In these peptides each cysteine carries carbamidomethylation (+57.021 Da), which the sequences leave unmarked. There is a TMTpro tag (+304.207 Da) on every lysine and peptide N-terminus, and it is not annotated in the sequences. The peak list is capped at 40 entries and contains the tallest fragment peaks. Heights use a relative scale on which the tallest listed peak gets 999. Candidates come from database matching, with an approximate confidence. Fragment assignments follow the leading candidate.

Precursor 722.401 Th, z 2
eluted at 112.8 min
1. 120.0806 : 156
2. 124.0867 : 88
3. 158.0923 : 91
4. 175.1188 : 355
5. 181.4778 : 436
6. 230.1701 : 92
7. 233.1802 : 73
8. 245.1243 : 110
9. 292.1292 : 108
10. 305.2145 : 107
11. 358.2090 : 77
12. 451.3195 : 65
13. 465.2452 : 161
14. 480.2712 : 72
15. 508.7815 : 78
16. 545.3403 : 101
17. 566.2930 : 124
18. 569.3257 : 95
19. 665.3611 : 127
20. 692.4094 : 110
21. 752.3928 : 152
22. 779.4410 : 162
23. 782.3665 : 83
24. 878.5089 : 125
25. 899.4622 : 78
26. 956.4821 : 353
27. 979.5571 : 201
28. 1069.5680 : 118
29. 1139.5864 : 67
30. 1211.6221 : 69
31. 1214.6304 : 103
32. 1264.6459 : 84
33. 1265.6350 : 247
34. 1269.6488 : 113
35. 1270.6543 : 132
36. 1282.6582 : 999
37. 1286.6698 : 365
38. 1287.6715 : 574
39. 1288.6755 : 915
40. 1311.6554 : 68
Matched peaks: 175.1188 y1 +R, 545.3403 y5, 692.4094 y6 +F, 779.4410 y7 +S, 878.5089 y8 +V, 979.5571 y9 +T, 465.2452 b1 +C, 566.2930 b2 +T, 665.3611 b3 +V, 752.3928 b4 +S, 899.4622 b5 +F, 956.4821 b6 +G, 1069.5680 b7 +L, 158.0923 y1-NH3, 245.1243 y2-NH3, 358.2090 y3-NH3, 292.1292 internal SFG, 120.0806 immonium F, 305.2145 whole tag
Peptide matches:
1. CTVSFGLLSR	very strong
Calculated mass: 1442.7876 Da
Intensity explained: 37%
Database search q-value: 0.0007

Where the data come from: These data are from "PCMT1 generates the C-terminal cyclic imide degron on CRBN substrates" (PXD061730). Organisms in this study: Homo sapiens and Mus musculus. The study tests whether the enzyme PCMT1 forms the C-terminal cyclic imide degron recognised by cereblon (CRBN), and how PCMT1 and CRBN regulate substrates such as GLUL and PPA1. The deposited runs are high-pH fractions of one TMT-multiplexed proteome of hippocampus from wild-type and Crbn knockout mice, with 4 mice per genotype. The sample: run type: fraction series; material: hippocampus; tmt channels: wild type and Crbn knockout mice (4 each); fraction: 7. Protein digestion was performed with trypsin. The instrument was Orbitrap Eclipse, and the fragmentation method was HCD.